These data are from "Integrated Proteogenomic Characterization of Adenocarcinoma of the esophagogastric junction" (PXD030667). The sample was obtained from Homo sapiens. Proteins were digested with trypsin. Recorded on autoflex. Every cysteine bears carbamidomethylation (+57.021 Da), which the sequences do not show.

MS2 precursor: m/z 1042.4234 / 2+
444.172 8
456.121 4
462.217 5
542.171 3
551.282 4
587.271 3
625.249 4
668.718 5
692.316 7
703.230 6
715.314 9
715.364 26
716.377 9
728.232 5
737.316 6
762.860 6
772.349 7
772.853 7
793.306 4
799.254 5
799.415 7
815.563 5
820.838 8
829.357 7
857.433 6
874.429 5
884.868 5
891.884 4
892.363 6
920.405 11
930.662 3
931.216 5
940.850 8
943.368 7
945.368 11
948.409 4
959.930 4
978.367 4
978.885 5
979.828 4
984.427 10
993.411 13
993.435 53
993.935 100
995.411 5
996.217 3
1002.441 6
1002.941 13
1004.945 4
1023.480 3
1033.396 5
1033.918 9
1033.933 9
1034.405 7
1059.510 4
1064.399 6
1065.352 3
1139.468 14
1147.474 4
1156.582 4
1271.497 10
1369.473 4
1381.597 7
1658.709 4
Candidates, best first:
- AGAEDDEEKGEGT[Phospho]PREEGK (90%)
PTMs: phosphorylation on T13
Calculated monoisotopic mass: 2082.8379 Da
Error: -2.7 ppm
Explained intensity: 50%
Bond coverage: 5 of 18
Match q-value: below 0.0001
Neutral mass: 2082.832 Da
Matched peaks:
b5 444.172
y4 462.217
y6 715.364
b8-H2O 799.254
y14++ 820.838
y15-H3PO4++ 829.357
b17-H3PO4++ 891.884
b17++ 940.850
b9 945.368
p-H3PO4++ 993.435
p-H3PO4++ isotope 993.935
p-H2O++ 1033.396
p-NH3++ 1033.918
y10 1139.468
b13-H3PO4 1271.497
b13 1369.473